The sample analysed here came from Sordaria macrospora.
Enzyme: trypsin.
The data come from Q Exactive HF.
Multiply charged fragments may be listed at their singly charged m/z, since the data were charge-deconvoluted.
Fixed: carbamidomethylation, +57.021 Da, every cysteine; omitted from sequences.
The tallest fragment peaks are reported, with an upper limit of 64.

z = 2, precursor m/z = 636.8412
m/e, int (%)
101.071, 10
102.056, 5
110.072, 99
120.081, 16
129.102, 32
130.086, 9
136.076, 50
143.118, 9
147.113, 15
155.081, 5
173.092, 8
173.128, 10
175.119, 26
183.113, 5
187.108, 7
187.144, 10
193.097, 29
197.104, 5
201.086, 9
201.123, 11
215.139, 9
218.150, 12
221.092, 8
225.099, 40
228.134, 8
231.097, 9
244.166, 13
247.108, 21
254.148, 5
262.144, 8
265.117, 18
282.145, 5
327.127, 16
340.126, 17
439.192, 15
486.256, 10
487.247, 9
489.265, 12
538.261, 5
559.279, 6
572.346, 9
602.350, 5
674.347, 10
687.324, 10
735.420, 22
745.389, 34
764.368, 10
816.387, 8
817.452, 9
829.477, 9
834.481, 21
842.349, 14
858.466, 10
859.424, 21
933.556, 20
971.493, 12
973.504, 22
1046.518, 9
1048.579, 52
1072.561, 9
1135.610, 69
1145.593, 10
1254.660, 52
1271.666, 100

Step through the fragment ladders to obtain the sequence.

The precursor is at m/z 636.8412, its charge is 2+, and its neutral mass is 1271.668 Da.

y series, C-terminal end first, starting from the mass of water plus a proton (19.018):
y1 175.119: +156.101 = R
y? 572.346: +397.227 = an unread stretch
y? 735.420: +163.074 = Y
y? 834.481: +99.061 = V
y? 933.556: +99.075 = V
y? 1048.579: +115.023 = D
y? 1135.610: +87.031 = S
Intact peptide (MH+) less the final y ion: 137.07 = H

The b series goes from the N-terminus, and its starting value is a proton (1.007):
b2 225.099: +224.092 = a gap that fits H + S (order open)
b3 340.126: +115.027 = D
b4 439.192: +99.066 = V
b5 538.261: +99.069 = V

What the steps support is HSDVVY<397.227>R; they leave the rest open.

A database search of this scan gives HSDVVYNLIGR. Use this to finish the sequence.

- NLIG: calculated 397.233, observed 397.227
Its calculated mass is 1271.662 Da, and the precursor gives 1271.668.

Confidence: 99%
Explained peaks: y1 = 175.119, y5 = 572.346, y6 = 735.420, y7 = 834.481, y8 = 933.556, y9 = 1048.579, y10 = 1135.610, b2 = 225.099, b3 = 340.126, b4 = 439.192, b5 = 538.261, y7-NH3 = 817.452, a2 = 197.104, imm H = 110.072, imm Y = 136.076